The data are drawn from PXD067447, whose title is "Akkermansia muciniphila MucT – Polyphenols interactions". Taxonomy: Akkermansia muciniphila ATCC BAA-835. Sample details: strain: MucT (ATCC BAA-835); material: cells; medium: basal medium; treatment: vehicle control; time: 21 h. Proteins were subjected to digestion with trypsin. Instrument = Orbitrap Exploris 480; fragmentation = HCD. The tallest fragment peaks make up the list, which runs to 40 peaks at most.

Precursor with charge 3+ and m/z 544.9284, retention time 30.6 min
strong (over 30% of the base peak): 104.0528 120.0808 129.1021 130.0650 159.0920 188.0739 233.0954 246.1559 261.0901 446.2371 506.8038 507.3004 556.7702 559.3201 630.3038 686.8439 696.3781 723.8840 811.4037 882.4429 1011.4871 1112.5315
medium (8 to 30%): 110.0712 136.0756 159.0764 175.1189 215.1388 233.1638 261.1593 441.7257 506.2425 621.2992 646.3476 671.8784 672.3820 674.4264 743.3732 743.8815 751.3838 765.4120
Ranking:
* MELFTEADHLAEAR	0.99
Elemental formula: C70H109N19O24S
Mass error: +1.2 ppm
Share of listed intensity explained: 63%
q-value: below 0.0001
Organism: Akkermansia muciniphila
Peak labels: 261.0901 [b2]; 233.0954 [a2]; 556.7702 [y10^2]; 630.3038 [y11^2]; 104.0528 [imm. M]; 882.4429 [y8]; 696.3781 [y6]; 1112.5315 [y10]; 120.0808 [imm. F]; 246.1559 [y2]; 686.8439 [y12^2]; 446.2371 [y4]; 811.4037 [y7]; 559.3201 [y5]; 1011.4871 [y9]; 175.1189 [y1]; 233.1638 [internal LF-28]; 506.2425 [y9^2]; 441.7257 [y8^2]; 110.0712 [imm. H]; 261.1593 [internal LF]; 621.2992 [y11-18^2]